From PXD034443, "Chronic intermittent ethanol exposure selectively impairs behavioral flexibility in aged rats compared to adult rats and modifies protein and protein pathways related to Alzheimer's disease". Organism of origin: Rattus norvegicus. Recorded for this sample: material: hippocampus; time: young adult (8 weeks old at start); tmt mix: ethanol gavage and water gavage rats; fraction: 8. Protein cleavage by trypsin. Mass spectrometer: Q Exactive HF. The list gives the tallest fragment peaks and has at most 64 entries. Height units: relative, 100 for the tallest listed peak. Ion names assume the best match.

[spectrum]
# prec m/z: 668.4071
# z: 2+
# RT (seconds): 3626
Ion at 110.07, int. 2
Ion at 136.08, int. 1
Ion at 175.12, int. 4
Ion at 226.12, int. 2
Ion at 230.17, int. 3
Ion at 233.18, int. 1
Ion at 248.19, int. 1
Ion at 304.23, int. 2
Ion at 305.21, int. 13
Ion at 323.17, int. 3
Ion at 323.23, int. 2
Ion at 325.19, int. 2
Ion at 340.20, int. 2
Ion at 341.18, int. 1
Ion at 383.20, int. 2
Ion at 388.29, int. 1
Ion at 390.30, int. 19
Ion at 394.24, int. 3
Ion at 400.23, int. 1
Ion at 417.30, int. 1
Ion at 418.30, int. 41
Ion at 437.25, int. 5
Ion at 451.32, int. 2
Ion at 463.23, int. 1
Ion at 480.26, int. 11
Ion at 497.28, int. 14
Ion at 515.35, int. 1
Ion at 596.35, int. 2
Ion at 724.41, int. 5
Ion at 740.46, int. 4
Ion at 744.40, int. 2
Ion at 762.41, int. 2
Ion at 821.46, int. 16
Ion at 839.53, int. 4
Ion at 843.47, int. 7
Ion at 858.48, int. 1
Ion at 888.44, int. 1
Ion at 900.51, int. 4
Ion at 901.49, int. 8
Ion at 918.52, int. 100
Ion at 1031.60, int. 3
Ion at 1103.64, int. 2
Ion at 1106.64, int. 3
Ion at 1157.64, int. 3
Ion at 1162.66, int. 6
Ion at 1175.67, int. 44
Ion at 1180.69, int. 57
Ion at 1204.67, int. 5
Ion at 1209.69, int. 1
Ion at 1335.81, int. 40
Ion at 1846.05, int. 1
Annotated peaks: 175.12 = y1+ +R, 400.23 = y4+ +PGA, 497.28 = y5+ +P, 596.35 = y6+ +V, 724.41 = y8+ +GA, 821.46 = y9+ +P, 918.52 = y10+ +P, 418.30 = b1+ +(tmtpro)-L, 515.35 = b2+ +P, 740.46 = b5+ +PGA, 839.53 = b6+ +V, 383.20 = y4-NH3+, 480.26 = y5-NH3+, 901.49 = y10-NH3+, 390.30 = a1+, 1335.81 = parent+, 226.12 = int. PGA, 323.17 = int. PPGA, 325.19 = int. PGAV, 305.21 = whole tag
Rank 1: (tmtpro)-LPPGAVPPGAR
Probability: 99%
Modifications: a TMTpro tag on the N-terminus
Formula: C55[13C]7H103N15[15N]2O15
Theoretical neutral mass: 1334.7995 Da
Share of listed intensity explained: 63%
Bond coverage: 7 of 10
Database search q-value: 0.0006